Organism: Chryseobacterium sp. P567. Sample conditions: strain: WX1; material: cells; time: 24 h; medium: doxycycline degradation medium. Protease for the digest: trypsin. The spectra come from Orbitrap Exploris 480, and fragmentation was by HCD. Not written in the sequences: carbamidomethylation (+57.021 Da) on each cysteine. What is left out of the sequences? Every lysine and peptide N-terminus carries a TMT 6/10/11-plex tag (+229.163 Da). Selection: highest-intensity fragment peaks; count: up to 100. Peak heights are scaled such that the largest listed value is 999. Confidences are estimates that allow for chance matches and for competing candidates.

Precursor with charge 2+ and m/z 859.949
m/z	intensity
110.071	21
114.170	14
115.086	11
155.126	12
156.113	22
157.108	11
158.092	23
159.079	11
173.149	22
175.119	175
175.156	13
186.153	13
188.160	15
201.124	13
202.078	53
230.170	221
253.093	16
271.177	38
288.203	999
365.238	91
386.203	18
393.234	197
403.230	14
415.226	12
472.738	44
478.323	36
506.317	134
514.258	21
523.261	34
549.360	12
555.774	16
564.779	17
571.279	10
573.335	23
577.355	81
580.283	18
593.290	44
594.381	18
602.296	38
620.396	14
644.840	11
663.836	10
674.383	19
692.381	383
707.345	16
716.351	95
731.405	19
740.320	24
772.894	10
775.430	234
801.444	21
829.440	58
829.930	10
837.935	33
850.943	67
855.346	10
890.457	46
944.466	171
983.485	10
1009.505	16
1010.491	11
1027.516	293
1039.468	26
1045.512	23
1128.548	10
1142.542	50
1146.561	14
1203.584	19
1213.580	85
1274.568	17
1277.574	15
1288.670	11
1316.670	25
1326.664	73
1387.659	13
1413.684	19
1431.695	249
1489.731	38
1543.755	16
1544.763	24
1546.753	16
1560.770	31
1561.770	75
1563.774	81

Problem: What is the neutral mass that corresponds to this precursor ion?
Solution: 1717.883 Da. Working: subtract the proton mass 1.00728 from the m/z, then multiply by 2.

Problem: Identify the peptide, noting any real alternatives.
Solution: YLADHDTTGLDIR
Probability correct: 0.99

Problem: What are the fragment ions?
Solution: 110.07 immonium H; 157.11 y1-H2O; 158.09 y1-NH3; 175.12 y1; 230.17 intact tag; 253.09 int. DH; 271.18 y2-NH3; 288.20 y2; 365.24 a1; 386.20 y3-NH3; 393.23 b1; 403.23 y3; 472.74 b6^2+; 478.32 a2; 506.32 b2; 514.26 y9^2+; 523.26 b7^2+; 549.36 a3; 564.78 b8-H2O^2+; 573.34 y5; 577.36 b3; 593.29 b9-H2O^2+; 602.30 b9^2+; 663.84 y12^2+; 674.38 y6; 692.38 b4; 707.35 b11-H2O^2+; 716.35 b11^2+; 772.89 b12^2+; 775.43 y7; 801.44 a5; 829.44 b5; 850.94 precursor-H2O^2+; 890.46 y8; 944.47 b6; 1009.51 y9-H2O; 1010.49 y9-NH3; 1027.52 y9; 1045.51 b7; 1128.55 b8-H2O; 1142.54 y10; 1146.56 b8; 1203.58 b9; 1213.58 y11; 1288.67 a10; 1316.67 b10; 1326.66 y12; 1413.68 b11-H2O; 1431.70 b11

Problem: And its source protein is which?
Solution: Isocitrate dehydrogenase [NADP] (EG352_06005, A0AAD1DVL9, Chryseobacterium indologenes), residues 504 to 516 (shared; other genes: 1).

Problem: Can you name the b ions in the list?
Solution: b1, b2, b3, b4, b5, b6, b7, b8, b9, b10, b11 and b12.

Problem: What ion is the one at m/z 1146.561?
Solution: m/z 1146.561 is labelled b8, which refers to the first 8 residues (YLADHDTT), charge 1+.